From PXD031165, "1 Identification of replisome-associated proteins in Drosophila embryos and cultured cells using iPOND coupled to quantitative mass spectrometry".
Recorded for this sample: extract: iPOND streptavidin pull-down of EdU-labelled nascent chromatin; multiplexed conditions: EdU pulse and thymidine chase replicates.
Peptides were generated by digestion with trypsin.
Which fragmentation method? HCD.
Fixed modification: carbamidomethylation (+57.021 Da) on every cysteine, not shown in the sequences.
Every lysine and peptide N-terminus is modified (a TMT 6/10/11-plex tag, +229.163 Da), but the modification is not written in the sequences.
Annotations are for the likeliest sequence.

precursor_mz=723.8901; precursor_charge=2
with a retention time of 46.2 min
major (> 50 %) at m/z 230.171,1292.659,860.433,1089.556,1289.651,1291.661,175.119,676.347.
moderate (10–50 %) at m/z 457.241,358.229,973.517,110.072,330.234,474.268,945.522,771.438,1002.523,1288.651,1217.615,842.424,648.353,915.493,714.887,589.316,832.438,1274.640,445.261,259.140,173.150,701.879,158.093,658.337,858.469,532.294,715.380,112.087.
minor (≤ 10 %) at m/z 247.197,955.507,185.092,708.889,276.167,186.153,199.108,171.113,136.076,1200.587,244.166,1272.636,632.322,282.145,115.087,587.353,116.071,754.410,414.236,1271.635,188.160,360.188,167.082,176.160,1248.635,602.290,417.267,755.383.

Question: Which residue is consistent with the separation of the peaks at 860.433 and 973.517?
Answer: That is a gap of 113.084, so it matches leucine or isoleucine (L/I) (residue mass 113.084).

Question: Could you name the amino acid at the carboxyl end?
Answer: Arginine, symbol R.

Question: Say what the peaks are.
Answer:
- 175.119: y1 +R
- 276.167: y2 +T
- 474.268: y4 +PT
- 587.353: y5 +L
- 771.438: y7 +PS
- 858.469: y8 +S
- 915.493: y9 +G
- 1002.523: y10 +S
- 1089.556: y11 +S
- 358.229: b1 +Q
- 445.261: b2 +S
- 532.294: b3 +S
- 589.316: b4 +G
- 676.347: b5 +S
- 860.433: b7 +PS
- 973.517: b8 +L
- 158.093: y1-NH3
- 259.140: y2-NH3
- 360.188: y3-NH3
- 457.241: y4-NH3
- 754.410: y7-NH3
- 658.337: b5-H2O
- 755.383: b6-H2O
- 842.424: b7-H2O
- 955.507: b8-H2O
- 330.234: a1
- 417.267: a2
- 648.353: a5
- 832.438: a7
- 945.522: a8
- 714.887: p-H2O^2+
- 715.380: p-NH3^2+
- 167.082: int SP-H2O
- 171.113: int PT-CO
- 185.092: int SP
- 199.108: int PT
- 112.087: Imm-R-NH3
- 230.171: intact tag

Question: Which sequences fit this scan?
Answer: QSSGSPSLPTTR (confidence 99%)

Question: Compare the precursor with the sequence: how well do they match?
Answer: Referenced to the computed m/z of 723.8911, the error is -1.4 ppm.

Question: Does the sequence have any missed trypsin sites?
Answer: Missed cleavages: none.

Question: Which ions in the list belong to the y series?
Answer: y1, y2, y4, y5, y7, y8, y9, y10 and y11.

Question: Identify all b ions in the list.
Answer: b1, b2, b3, b4, b5, b7 and b8.